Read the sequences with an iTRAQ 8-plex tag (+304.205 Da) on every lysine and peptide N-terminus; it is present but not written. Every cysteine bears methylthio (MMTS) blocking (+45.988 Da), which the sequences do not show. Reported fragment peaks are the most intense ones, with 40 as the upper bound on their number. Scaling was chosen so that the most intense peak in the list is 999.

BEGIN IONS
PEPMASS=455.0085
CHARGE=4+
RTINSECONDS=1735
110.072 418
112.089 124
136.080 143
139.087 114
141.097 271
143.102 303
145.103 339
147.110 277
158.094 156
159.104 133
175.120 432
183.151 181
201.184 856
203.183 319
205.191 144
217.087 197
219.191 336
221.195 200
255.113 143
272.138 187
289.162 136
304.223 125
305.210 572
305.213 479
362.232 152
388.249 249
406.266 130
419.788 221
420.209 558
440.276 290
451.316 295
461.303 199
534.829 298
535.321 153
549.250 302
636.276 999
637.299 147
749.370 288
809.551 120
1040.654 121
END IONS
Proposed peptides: {"TKTEISEMNR": "near certain"}
Precursor error: +4.1 ppm | Bond coverage: 8 of 9 | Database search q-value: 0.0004 | Taxon: Homo sapiens | Neutral mass: 1816.005 Da
Marked peaks: 112.089 imm. R-17; 158.094 y1-17; 175.120 y1; 272.138 y2-17; 289.162 y2; 305.213 cleaved tag; 406.266 b1; 419.788 b2^2+; 420.209 y3; 461.303 b3-18^2+; 534.829 b4^2+; 549.250 y4; 636.276 y5; 749.370 y6

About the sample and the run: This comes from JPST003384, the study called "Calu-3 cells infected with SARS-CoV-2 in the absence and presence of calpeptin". Material from Homo sapiens was analysed. Conditions of this sample: strain: Calu-3; material: cells. Cleaved with trypsin. Recorded on TripleTOF 5600.